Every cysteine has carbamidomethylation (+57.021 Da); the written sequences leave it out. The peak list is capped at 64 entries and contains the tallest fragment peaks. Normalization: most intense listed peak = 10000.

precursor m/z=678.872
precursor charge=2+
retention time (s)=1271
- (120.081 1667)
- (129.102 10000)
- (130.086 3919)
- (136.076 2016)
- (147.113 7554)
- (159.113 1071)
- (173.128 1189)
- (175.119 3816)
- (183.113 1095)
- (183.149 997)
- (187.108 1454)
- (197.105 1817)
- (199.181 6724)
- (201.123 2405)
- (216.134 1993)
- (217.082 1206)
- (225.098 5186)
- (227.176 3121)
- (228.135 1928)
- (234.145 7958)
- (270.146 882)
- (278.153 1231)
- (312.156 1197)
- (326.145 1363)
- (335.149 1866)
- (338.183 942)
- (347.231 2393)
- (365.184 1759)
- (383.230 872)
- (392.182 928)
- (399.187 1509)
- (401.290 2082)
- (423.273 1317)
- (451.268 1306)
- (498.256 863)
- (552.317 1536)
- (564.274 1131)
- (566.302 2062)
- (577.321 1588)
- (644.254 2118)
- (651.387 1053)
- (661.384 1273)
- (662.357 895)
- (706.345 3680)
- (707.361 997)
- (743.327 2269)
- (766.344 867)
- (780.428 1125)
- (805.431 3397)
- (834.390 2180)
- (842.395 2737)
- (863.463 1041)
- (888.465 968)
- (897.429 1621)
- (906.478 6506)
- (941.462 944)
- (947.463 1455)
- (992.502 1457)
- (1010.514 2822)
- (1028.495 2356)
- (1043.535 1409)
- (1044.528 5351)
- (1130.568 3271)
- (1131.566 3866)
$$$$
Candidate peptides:
* LLSHTVETELSK (0.99)
Monoisotopic mass: 1355.7296 Da | Intensity explained: 60% | Backbone bonds with an ion: 9 of 11 | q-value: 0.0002 | Measured neutral mass: 1355.729 Da | Residues whose order the peaks leave open: T8-E9
Peak identities:
147.113 → y1
234.145 → y2
347.231 → y3
577.321 → y5
805.431 → y7
906.478 → y8
1043.535 → y9
1130.568 → y10
227.176 → b2
451.268 → b4
552.317 → b5
651.387 → b6
780.428 → b7
1010.514 → b9
129.102 → y1-H2O
130.086 → y1-NH3
216.134 → y2-H2O
888.465 → y8-H2O
863.463 → b8-H2O
992.502 → b9-H2O
199.181 → a2
423.273 → a4
173.128 → LS-CO internal
183.113 → LS-H2O internal
197.105 → SH-CO internal
201.123 → LS internal
225.098 → SH internal
326.145 → SHT internal
338.183 → LSH internal
1131.566 → y10 M+1

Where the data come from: Peptides were produced with trypsin as the protease. These are HCD spectra acquired on Q Exactive HF.